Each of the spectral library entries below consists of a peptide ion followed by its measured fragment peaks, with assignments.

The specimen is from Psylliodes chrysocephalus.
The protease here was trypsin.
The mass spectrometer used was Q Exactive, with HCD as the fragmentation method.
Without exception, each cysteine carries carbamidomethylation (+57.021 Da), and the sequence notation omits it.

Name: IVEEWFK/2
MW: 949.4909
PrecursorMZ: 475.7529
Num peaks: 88
69.071 3
70.066 11
72.081 12 immonium V
83.061 3
84.081 3 immonium K-NH3
86.097 100 immonium L/I
102.055 2 immonium E
110.071 2
113.071 3
120.081 19 immonium F
129.102 6 y1-H2O
130.087 3 y1-NH3
131.081 12
136.076 34
141.066 2
143.118 7
147.113 9 y1
159.076 11
159.092 8 immonium W
167.082 2
171.113 5
173.129 8
175.119 6
185.092 1
185.165 53 a2
187.144 4
199.180 10
201.124 12 int. VE-CO
202.086 2
207.113 1
212.103 3
213.160 14 b2
215.139 2
219.149 3
227.176 2
229.119 2 int. VE
235.109 1
259.092 3 int. EE
260.198 1
262.202 1
263.103 1
265.118 24
276.172 2 y2-H2O
279.133 9
293.113 26
294.180 12 y2
306.160 1 int. WF-CO
315.197 1
315.695 5
316.196 5
318.179 3
318.681 5
334.152 1 int. WF
350.135 2
358.163 3 int. VEE
373.210 1
389.731 1
390.231 3
406.198 4
427.161 3 int. EEW-H2O
432.256 17
441.251 2
445.172 5 int. EEW
480.261 7 y3
533.332 2
534.331 2
545.341 14
556.275 2
557.283 2
560.248 1
591.290 1 y4-H2O
609.305 4 y4
630.380 4
631.385 6
635.350 7
636.354 10
658.425 20
720.340 9 y5-H2O
723.412 2
735.416 2
738.346 20 y5
778.452 1
779.456 2
787.464 4
790.383 1
791.382 5
837.414 11 y6
878.413 2
How sure: high